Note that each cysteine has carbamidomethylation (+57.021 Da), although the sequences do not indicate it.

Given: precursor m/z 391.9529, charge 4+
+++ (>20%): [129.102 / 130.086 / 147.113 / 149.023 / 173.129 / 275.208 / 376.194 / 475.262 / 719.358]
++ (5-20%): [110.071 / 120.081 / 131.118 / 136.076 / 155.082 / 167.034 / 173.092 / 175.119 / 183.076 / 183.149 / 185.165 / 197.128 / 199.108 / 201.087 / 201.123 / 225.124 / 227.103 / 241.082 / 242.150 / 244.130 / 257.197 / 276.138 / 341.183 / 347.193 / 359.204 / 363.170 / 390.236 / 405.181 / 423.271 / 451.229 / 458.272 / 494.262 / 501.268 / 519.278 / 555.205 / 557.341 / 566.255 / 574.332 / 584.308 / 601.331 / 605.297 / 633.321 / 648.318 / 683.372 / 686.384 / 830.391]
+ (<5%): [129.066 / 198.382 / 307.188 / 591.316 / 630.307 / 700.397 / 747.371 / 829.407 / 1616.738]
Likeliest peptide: M(ox)KEISLQAEEDKK
Match probability: 99%
Elemental formula: C65H113N17O25S; Error: +0.7 ppm; Neutral mass: 1563.782 Da; Residues whose order the peaks leave open: M1-K2, I4-S5, L6-Q7
Peaks accounted for:
129.10	y1-H2O
130.09	y1-NH3
147.11	y1
257.20	y2-H2O
275.21	y2
276.14	b2
341.18	b3-CH4SO
390.24	y3
405.18	b3
501.27	y4-H2O
519.28	y4
605.30	b5
630.31	y5-H2O
648.32	y5
719.36	y6
829.41	b7-NH3
830.39	y7-NH3

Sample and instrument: Source species: Schistosoma mansoni. The sample was digested using trypsin.